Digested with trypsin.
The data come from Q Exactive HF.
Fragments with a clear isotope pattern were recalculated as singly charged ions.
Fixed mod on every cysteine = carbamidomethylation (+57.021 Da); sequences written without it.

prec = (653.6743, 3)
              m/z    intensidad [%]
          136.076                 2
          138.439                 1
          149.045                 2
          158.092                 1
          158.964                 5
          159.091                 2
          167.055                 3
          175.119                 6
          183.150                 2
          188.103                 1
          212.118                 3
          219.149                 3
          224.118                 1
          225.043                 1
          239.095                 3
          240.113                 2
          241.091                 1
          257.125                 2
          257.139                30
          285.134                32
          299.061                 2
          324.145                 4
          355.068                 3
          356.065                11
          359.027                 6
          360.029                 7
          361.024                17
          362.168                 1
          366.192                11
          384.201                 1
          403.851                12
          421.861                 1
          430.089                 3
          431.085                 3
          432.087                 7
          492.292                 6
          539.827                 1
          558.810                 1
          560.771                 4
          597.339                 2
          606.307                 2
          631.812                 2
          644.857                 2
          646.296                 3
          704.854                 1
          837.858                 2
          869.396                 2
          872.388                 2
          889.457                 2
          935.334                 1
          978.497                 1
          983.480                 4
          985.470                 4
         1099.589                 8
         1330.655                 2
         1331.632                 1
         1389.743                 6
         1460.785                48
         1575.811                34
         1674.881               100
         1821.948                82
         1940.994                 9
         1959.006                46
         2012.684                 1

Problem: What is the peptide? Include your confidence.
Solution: HFVDATTAPLREELGFR
Assignment confidence: secure, 99%
Next best: none

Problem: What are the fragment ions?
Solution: {"y1-NH3": 158.09, "y1": 175.12, "a2": 257.14, "b2": 285.13, "FVD internal": 362.17, "b3-H2O": 366.19, "b3": 384.20, "y4": 492.29, "y9^2+": 558.81, "y11^2+": 644.86, "y7-NH3": 889.46, "y9-NH3": 1099.59, "y12": 1389.74, "y13": 1460.79, "y14": 1575.81, "y15": 1674.88, "y16": 1821.95, "parent": 1959.01}

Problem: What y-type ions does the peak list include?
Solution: y1, y4, y9, y11, y12, y13, y14, y15 and y16.

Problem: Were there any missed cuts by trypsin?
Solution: After R11; 1 in total.

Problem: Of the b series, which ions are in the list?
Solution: b2 and b3.